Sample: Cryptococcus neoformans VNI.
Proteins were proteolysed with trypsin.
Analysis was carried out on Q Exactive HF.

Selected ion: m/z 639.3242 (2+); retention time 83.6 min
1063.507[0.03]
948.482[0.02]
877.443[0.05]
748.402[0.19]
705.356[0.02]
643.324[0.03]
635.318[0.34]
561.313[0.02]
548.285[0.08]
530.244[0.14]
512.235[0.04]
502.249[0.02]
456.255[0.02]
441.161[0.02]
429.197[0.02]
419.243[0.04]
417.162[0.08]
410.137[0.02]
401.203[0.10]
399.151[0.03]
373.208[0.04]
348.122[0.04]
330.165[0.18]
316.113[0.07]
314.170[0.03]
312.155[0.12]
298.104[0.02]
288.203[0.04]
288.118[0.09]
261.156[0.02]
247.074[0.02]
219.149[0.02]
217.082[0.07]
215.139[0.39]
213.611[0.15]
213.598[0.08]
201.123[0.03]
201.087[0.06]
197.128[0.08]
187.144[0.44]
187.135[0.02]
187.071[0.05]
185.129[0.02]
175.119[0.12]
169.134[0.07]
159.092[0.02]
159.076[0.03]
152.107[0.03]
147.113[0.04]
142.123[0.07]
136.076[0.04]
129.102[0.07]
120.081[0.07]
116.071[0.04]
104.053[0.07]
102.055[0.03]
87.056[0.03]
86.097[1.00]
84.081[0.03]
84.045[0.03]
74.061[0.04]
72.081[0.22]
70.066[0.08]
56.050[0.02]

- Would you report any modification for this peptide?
  No.

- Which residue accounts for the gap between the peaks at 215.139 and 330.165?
  gap=115.026; residue=aspartate (D); residue mass=115.027

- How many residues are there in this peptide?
  It has 11 residues.

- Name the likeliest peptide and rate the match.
  LTDAEISEMIR
Probability correct: 99%
Competing matches: none close

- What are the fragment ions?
  175.119 [y1] | 288.203 [y2] | 419.243 [y3] | 548.285 [y4] | 635.318 [y5] | 748.402 [y6] | 877.443 [y7] | 948.482 [y8] | 1063.507 [y9] | 215.139 [b2] | 330.165 [b3] | 401.203 [b4] | 530.244 [b5] | 643.324 [b6] | 197.128 [b2-H2O] | 312.155 [b3-H2O] | 512.235 [b5-H2O] | 187.144 [a2] | 373.208 [a4] | 502.249 [a5] | 159.076 [DA-CO internal] | 187.071 [DA internal] | 201.087 [AE internal] | 201.123 [IS internal] | 217.082 [TD internal] | 288.118 [TDA internal] | 298.104 [DAE-H2O internal] | 314.170 [AEI internal] | 316.113 [DAE internal] | 348.122 [SEM internal] | 417.162 [TDAE internal] | 429.197 [DAEI internal] | 74.061 [immonium T] | 84.045 [immonium E-H2O] | 86.097 [immonium L/I] | 102.055 [immonium E] | 104.053 [immonium M]